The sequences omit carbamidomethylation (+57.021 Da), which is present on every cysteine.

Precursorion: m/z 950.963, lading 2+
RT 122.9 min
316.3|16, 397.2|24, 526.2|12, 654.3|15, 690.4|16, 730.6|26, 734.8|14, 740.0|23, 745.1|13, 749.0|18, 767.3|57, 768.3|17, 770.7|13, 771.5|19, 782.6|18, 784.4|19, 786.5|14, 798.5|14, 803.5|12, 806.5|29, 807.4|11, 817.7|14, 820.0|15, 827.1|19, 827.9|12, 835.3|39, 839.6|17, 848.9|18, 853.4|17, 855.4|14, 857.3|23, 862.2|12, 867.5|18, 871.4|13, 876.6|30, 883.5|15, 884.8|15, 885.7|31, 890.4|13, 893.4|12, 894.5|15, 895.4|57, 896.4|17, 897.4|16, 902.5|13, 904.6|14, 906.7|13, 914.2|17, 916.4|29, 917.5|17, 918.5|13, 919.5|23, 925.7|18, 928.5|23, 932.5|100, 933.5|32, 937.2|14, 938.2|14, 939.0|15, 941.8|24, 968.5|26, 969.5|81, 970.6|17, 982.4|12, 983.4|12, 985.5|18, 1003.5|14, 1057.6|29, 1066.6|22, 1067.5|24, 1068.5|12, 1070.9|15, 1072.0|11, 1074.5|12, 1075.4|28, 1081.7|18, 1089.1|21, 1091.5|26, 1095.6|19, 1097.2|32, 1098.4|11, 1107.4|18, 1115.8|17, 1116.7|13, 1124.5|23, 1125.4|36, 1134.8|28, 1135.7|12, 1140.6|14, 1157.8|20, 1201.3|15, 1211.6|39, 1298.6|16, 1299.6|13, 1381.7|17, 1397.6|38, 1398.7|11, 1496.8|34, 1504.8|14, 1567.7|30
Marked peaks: 835.3 is y7, 932.5 is y8 +P, 1095.6 is y9 +Y, 1299.6 is y11 +GF, 806.5 is b7, 969.5 is b8 +Y, 1066.6 is b9 +P, 1381.7 is b12 +SDI, 1567.7 is b14 +SV, 807.4 is b7 iso1, 933.5 is y8 iso1, 970.6 is b8 iso1
Interpretation: TCLVKGFYPSDISVEW
Estimated confidence: 0.99
Not ruled out: nothing close
Molecular formula: C88H129N19O26S
Share of listed intensity explained: 19%
Bond coverage: 6 of 15
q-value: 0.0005
Protein match: Immunoglobulin heavy constant gamma 2 (IGHG2, P01859)
Organism: Homo sapiens
Measured neutral mass: 1899.911 Da

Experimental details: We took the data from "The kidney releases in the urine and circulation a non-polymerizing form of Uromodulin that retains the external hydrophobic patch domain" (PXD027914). The origin of the sample is Homo sapiens. Experimental condition: method: Orbitrap Fusion Lumos, chymotrypsin digest, CID. The enzyme used for digestion was chymotrypsin. These are CID spectra. Fragment masses are of low resolution, good to about 0.5 m/z.